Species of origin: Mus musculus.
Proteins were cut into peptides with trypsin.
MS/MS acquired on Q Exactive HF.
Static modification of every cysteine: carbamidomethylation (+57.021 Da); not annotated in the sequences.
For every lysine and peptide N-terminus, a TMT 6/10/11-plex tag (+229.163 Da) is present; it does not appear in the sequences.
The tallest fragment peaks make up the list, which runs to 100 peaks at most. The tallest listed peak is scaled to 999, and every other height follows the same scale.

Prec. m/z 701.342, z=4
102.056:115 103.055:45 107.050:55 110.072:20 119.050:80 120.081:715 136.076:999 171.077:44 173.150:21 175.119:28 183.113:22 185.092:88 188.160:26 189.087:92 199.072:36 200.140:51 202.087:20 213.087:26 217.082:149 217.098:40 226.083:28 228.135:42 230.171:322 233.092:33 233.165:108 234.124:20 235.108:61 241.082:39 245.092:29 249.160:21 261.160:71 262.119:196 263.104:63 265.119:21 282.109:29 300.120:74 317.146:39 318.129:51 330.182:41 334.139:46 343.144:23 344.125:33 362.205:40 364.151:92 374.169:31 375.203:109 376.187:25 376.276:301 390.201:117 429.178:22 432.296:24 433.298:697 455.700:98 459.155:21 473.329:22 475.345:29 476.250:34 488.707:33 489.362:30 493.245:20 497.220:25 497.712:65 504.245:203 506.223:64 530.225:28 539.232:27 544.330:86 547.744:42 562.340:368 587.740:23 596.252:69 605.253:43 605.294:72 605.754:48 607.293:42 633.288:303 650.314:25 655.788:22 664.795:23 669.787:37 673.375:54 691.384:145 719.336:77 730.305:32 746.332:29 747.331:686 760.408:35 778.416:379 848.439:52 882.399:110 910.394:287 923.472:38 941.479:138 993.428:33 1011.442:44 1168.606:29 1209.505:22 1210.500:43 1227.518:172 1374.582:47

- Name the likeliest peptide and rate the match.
  CNENYTTDFIFNLYSEEGK - 0.99

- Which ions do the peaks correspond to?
  136.08 → immonium Y
120.08 → immonium F
433.30 → y2
747.33 → b4
778.42 → y5
562.34 → y3
230.17 → intact tag
633.29 → b3
376.28 → y1
910.39 → b5
504.25 → b2
262.12 → int FN
1227.52 → b8
217.08 → int TD
691.38 → y4
941.48 → y6
390.20 → b1
102.06 → immonium E
882.40 → a5
375.20 → int IFN
233.17 → int FI-CO
364.15 → int TDF
189.09 → int TD-CO
544.33 → y3-H2O
719.34 → a4
300.12 → int TTD-H2O
605.29 → a3
261.16 → int FI
263.10 → int DF
235.11 → int DF-CO
673.38 → y4-H2O
318.13 → int TTD
200.14 → int NL-CO
1374.58 → b9
1011.44 → b6
1210.50 → b8-NH3
228.14 → int NL
362.21 → a1
923.47 → y6-H2O
199.07 → int TD-H2O
760.41 → y5-H2O
476.25 → a2
993.43 → b6-H2O
730.31 → b4-NH3
1168.61 → y8
376.19 → int DFI
1209.51 → b8-H2O
265.12 → int YT
234.12 → int FN-CO

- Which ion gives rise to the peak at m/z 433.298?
  The identity of the m/z 433.298 peak is y2: the last 2 residues (GK), charge 1+.

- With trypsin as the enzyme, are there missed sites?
  Count: 0.